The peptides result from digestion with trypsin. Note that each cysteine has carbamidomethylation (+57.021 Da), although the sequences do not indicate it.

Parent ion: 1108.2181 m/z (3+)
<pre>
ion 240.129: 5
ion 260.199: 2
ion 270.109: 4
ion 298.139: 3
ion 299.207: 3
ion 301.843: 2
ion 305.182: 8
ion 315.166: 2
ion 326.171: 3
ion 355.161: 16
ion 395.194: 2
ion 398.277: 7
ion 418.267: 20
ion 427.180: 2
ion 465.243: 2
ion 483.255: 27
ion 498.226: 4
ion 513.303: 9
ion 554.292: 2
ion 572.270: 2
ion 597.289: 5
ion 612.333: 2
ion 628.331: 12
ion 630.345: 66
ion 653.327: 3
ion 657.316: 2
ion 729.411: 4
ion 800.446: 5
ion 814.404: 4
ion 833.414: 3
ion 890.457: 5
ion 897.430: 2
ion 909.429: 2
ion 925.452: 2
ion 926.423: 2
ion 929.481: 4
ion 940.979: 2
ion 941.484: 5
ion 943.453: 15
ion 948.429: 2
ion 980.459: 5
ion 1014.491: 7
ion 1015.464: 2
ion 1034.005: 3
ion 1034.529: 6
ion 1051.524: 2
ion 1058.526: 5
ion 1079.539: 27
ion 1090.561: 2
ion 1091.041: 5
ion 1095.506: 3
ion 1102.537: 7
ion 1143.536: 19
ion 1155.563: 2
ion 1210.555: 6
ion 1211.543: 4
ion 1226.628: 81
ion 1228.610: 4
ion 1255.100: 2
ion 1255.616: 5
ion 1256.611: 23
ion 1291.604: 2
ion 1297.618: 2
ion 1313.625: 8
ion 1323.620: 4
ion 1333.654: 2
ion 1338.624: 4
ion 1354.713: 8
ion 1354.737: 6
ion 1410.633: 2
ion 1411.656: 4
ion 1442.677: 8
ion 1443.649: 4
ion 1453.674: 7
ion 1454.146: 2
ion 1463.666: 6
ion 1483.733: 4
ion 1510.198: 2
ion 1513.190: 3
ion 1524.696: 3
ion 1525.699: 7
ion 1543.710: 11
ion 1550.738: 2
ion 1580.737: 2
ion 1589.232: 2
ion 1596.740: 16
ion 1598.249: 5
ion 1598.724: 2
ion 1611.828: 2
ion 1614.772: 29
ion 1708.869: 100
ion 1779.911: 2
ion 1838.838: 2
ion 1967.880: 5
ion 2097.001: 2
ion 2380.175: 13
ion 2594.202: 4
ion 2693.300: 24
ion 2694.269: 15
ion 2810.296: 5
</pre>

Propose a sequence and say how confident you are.
KGIVDDWEAELGETAPGAEKPAEEAVPDLSAK
P(correct): 0.99

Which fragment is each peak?
internal PAE	298.139
b3	299.207
y3	305.182
internal PDL	326.171
internal PGAE	355.161
b4	398.277
y4	418.267
internal PAEE	427.180
y9(2+)	465.243
internal PGAEK	483.255
b5	513.303
b10(2+)	572.270
internal PAEEAV	597.289
y6-18	612.333
b6	628.331
y6	630.345
b12(2+)	657.316
y7	729.411
y8	800.446
b7	814.404
y18(2+)	890.457
b8-18	925.452
b8-17	926.423
y9	929.481
y19(2+)	940.979
b8	943.453
b9	1014.491
y21(2+)	1034.005
y10	1058.526
y22(2+)	1090.561
prec-17(3+)	1102.537
b10	1143.536
y12	1226.628
a11	1228.610
y25(2+)	1255.100
b11	1256.611
b25(2+)	1297.618
b12	1313.625
b26-17(2+)	1338.624
y13	1354.713
b13	1442.677
b14-18	1525.699
b14	1543.710
y31-17(2+)	1589.232
b15-18	1596.740
y16	1611.828
b15	1614.772
y17	1708.869
y18	1779.911
b20	2097.001
y24	2380.175
b25	2594.202
b26	2693.300
y27	2810.296

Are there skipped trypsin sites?
1 skipped, after K1.

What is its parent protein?
Eukaryotic translation initiation factor 5B (SMACR_01718, A0A8S9A5E6), residues 64 to 95.

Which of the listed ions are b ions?
b3, b4, b5, b6, b7, b8, b9, b10, b11, b12, b13, b14, b15, b20, b25 and b26.